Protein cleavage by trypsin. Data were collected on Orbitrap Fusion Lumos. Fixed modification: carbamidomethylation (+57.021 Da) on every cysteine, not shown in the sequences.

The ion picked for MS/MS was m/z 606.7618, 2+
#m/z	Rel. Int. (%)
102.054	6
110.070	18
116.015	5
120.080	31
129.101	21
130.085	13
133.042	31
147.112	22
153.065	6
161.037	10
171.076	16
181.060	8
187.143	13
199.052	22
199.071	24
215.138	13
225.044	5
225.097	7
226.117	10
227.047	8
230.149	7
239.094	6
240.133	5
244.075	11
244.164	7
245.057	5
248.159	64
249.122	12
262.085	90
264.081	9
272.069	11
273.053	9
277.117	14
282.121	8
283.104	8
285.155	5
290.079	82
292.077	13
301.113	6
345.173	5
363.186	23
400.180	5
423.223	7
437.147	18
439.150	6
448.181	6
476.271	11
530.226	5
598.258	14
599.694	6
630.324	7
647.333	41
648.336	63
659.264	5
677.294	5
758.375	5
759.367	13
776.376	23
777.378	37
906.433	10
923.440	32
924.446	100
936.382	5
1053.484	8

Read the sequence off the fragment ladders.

With a charge of 2+, the precursor at m/z 606.7618 amounts to 1211.509 Da as a neutral molecule.

y ladder from the C-terminus, baseline water + proton = 19.018:
y1 147.112: +128.094 = K
y2 248.159: +101.047 = T
y3 363.186: +115.027 = D
y4 476.271: +113.085 = L/I
y6 647.333: +171.062 = maybe G + N; order not shown
y7 776.376: +129.043 = E
y8 923.440: +147.064 = F
Taking the last y ion from MH+ leaves 289.08 = maybe C(+57.02) + E; order not shown

For the b series, read from the N-terminus and start from a proton (1.007):
b2 290.079: +289.072 = maybe C(+57.02) + E; order not shown
b3 437.147: +147.068 = F

Sequence with mass gaps: [289.072 Da]FE[171.062 Da]LDTK. Read L as L or I.

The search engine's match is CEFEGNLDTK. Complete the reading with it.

C[+57.0215]E accounts for the 289.072 gap (calc. 289.073).
GN accounts for the 171.062 gap (calc. 171.064).
Peptide mass: 1211.513 Da (calculated).

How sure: firm
What each peak is: 102.054 immonium E | 120.080 immonium F | 129.101 y1-H2O | 130.085 y1-NH3 | 133.042 a1 | 147.112 y1 | 230.149 y2-H2O | 248.159 y2 | 249.122 int. EF-CO | 262.085 a2 | 272.069 b2-H2O | 277.117 int. EF | 283.104 int. EGN-H2O | 285.155 int. GNL | 290.079 b2 | 301.113 int. EGN | 345.173 y3-H2O | 363.186 y3 | 400.180 int. GNLD | 437.147 b3 | 448.181 int. FEGN | 476.271 y4 | 647.333 y6 | 776.376 y7 | 923.440 y8